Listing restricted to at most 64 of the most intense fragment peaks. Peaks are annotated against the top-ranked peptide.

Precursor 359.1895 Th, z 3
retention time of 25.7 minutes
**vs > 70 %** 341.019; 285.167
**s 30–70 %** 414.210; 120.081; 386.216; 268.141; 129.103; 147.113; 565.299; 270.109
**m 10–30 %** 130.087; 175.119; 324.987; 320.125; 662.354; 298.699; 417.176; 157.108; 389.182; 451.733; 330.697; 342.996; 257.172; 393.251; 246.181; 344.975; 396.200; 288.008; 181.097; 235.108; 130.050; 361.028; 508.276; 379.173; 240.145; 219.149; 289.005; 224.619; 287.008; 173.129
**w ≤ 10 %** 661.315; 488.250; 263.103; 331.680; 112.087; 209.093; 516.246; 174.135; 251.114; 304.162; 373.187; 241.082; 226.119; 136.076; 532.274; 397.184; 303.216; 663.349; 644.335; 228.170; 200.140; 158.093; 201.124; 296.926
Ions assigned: 112.09 [imm(R-NH3)], 120.08 [imm(F)], 129.10 [y_1-H2O], 130.09 [y_1-NH3], 147.11 [y_1], 228.17 [y_2-H2O], 235.11 [DF-CO internal], 246.18 [y_2], 257.17 [a_2], 263.10 [DF internal], 268.14 [b_2-NH3], 270.11 [PGD internal], 285.17 [b_2], 320.13 [GDF internal], 331.68 [y_6 2+], 386.22 [a_3], 393.25 [y_3], 396.20 [y_7 2+], 397.18 [b_3-NH3], 414.21 [b_3], 417.18 [PGDF internal], 508.28 [y_4], 516.25 [PGDFV internal], 565.30 [y_5], 644.34 [y_6-H2O], 662.35 [y_6]
Peptide: RQEPGDFVK (prob. 99%)
Formula: C47H74N14O15
Precursor mass error: +0.8 ppm
Source protein: Gamma-aminobutyric acid receptor subunit alpha-3 (GABRA3, P34903)
Protein positions: 34-42
Organism: Homo sapiens
Precursor neutral mass: 1074.547 Da
Residues the ladder does not order: R1-Q2

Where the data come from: Sample origin: Homo sapiens. Proteolysis: trypsin. Fragmentation was carried out by HCD.